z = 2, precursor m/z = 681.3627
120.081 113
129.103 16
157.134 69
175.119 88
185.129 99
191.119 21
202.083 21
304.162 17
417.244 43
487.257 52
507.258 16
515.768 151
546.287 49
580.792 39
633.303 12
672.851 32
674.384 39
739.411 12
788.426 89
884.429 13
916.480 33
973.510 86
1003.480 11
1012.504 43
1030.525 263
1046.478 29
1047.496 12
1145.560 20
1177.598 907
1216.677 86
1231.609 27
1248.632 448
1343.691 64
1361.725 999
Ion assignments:
y1 +R: 175.119
y2 +E: 304.162
y3 +L: 417.244
y4 +E: 546.287
y5 +K: 674.384
y6 +N: 788.426
y7 +Q: 916.480
y8 +G: 973.510
y8^2: 487.257
y9 +G: 1030.525
y9^2: 515.768
y10 +F: 1177.598
y11 +A: 1248.632
b2 +IA: 185.129
y9-NH3^2: 507.258
y10-NH3^2: 580.792
y11-NH3: 1231.609
a2: 157.134
p-NH3^2: 672.851
p: 1361.725
Imm-F: 120.081
Peptide: IAFGGQNKELER (prob. 99%)
Mods: none
Formula: C59H96N18O19
Calculated monoisotopic mass: 1360.7099 Da
Mass error: +0.7 ppm
Share of listed intensity explained: 91%
Precursor neutral mass: 1360.711 Da
Stretches of unproven order: none

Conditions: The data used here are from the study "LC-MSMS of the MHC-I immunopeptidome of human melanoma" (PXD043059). Organism: Homo sapiens. Experimental condition: extract: MHC class I immunoprecipitated peptides. Was there a digestion step? No, the peptides were measured without protease treatment. Instrument of acquisition: orbitrap.